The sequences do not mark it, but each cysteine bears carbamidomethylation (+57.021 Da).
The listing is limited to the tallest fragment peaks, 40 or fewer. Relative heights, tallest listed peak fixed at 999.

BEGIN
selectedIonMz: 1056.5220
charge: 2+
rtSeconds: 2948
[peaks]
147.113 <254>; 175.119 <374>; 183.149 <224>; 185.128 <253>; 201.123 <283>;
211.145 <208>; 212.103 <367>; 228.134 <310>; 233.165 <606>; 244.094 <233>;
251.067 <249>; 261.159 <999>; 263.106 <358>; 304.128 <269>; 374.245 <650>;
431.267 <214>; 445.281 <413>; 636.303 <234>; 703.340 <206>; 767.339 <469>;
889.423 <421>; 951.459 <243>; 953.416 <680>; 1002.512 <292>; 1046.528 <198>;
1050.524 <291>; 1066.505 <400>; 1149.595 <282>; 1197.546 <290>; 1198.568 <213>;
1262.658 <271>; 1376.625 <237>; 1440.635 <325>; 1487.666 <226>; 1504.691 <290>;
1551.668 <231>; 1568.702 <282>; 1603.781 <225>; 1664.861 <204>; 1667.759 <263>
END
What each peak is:
| m/z | ion |
|---|---|
| 147.11 | y1 |
| 636.30 | y5 |
| 767.34 | y6 |
| 953.42 | y7 |
| 1066.51 | y8 |
| 1197.55 | y9 |
| 1440.64 | y11 |
| 1568.70 | y12 |
| 1667.76 | y13 |
| 261.16 | b2 |
| 374.25 | b3 |
| 445.28 | b4 |
| 1046.53 | b9 |
| 703.34 | y6-64 |
| 889.42 | y7-64 |
| 1002.51 | y8-64 |
| 1376.63 | y11-64 |
| 1504.69 | y12-64 |
| 1551.67 | y12-17 |
| 233.17 | a2 |
| 185.13 | internal-LA |
| 228.13 | internal-VQ |
| 244.09 | internal-QD |
Rank 1: FLLAVQDQMLWMNDM(+15.99)LK
Reliability: secure, 98%
Formula: C95H150N22O26S3; Calculated mass: 2111.0254 Da; Precursor error: +1.9 ppm; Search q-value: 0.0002

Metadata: Taxon: Pocillopora acuta. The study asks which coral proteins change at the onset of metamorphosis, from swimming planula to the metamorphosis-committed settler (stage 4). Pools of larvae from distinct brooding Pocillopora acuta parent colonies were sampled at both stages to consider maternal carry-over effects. Conditions of this sample: material: whole larvae (pool of 10); time: stage 4 settler. Enzyme: trypsin. Setup: Q Exactive HF, HCD.